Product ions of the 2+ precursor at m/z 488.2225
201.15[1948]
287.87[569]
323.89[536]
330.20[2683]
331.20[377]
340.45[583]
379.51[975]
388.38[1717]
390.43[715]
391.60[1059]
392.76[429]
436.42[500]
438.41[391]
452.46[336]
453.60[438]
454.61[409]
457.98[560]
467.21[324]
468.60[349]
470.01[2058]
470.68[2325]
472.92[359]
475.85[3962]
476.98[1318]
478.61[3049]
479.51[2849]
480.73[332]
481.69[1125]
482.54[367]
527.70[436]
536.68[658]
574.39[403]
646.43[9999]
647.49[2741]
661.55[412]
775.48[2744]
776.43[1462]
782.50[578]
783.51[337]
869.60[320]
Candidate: AEEPASTDR
Assignment confidence: 98%
Mods: none; Chemical formula: C38H62N12O18; Calculated mass: 974.4305 Da; Error: -0.1 ppm; Explained intensity: 47%; Source protein: Uncharacterized protein (SELMODRAFT_443333, D8S0I6); Residues: 827-835; Species: Selaginella moellendorffii; Neutral mass: 974.430 Da; Order taken from the database: A1-E2, P4-R9
Fragment annotation:
ion	m/z
b2	201.15
y6^2	323.89
b3	330.20
y7-H2O^2	379.51
y7^2	388.38
y6	646.43
y6 isotope	647.49
y7	775.48
y7 isotope	776.43

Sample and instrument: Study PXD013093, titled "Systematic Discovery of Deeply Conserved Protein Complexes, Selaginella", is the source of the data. The sample comes from Selaginella moellendorffii. Experimental condition: run type: fraction series; material: green tissue; extract: native protein extract, size exclusion chromatography; fraction: SEC fraction 05. The peptides result from digestion with trypsin. Measurements were performed with Orbitrap Fusion Lumos as the instrument. The fragment scans are low resolution (about ±0.5 m/z).